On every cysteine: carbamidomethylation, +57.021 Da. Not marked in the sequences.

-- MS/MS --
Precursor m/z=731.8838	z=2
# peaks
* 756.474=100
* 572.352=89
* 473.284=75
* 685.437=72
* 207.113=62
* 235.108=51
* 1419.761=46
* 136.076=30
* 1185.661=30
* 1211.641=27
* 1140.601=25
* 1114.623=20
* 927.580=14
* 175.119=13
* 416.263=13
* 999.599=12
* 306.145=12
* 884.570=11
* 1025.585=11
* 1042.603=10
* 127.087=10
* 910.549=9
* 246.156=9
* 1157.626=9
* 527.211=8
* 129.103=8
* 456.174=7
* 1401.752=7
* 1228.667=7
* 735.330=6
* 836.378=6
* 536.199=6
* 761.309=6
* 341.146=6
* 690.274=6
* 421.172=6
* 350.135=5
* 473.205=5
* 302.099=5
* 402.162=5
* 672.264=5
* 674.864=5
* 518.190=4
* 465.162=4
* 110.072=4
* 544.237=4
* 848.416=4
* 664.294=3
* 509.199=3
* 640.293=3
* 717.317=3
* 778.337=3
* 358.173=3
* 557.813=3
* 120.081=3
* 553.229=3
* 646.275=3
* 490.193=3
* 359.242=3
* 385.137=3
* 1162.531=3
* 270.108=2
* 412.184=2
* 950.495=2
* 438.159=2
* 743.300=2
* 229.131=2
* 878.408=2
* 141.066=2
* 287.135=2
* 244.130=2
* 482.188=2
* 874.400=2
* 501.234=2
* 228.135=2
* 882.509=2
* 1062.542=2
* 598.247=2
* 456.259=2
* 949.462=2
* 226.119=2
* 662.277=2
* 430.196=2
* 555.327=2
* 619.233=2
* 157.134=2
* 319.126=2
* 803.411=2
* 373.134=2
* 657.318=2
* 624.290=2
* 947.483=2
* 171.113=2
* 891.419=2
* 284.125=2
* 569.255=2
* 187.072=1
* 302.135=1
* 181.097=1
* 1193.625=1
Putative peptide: AYADDK[Carbamyl]AIVGGIAR
Reliability: high
Modified residues: carbamylation on K6
Chemical formula: C63H103N19O21
Calculated mass: 1461.7576 Da
Explained intensity: 71%
Backbone bonds with an ion: 12 of 13
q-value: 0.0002
Species: Enterobacter cloacae
Measured neutral mass: 1461.753 Da
Order not shown by the fragments: A1-Y2
Identified fragments:
- 175.119: y(1)
- 246.156: y(2)
- 359.242: y(3)
- 416.263: y(4)
- 473.284: y(5)
- 572.352: y(6)
- 685.437: y(7)
- 756.474: y(8)
- 927.580: y(9)
- 1042.603: y(10)
- 1157.626: y(11)
- 1228.667: y(12)
- 235.108: b(2)
- 306.145: b(3)
- 421.172: b(4)
- 536.199: b(5)
- 778.337: b(7)
- 891.419: b(8)
- 229.131: y(2)-NH3
- 456.259: y(5)-NH3
- 555.327: y(6)-NH3
- 910.549: y(9)-NH3
- 1025.585: y(10)-NH3
- 1140.601: y(11)-NH3
- 1211.641: y(12)-NH3
- 518.190: b(5)-H2O
- 690.274: b(6)-NH3
- 761.309: b(7)-NH3
- 874.400: b(8)-NH3
- 207.113: a(2)
- 171.113: internal GI
- 187.072: internal AD
- 228.135: internal GGI
- 287.135: internal DK[Carbamyl]
- 302.099: internal ADD
- 350.135: internal YAD
- 358.173: internal DK[Carbamyl]A
- 402.162: internal DDK[Carbamyl]
- 465.162: internal YADD
- 136.076: Imm-Y

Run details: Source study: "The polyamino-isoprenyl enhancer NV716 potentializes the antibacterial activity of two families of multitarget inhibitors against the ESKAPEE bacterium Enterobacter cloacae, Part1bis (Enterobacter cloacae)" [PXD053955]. Organism: Enterobacter cloacae. Cleavage enzyme: trypsin. Instrument = Q Exactive Plus. Fragment peaks have been charge-reduced to 1+ wherever their charge could be determined.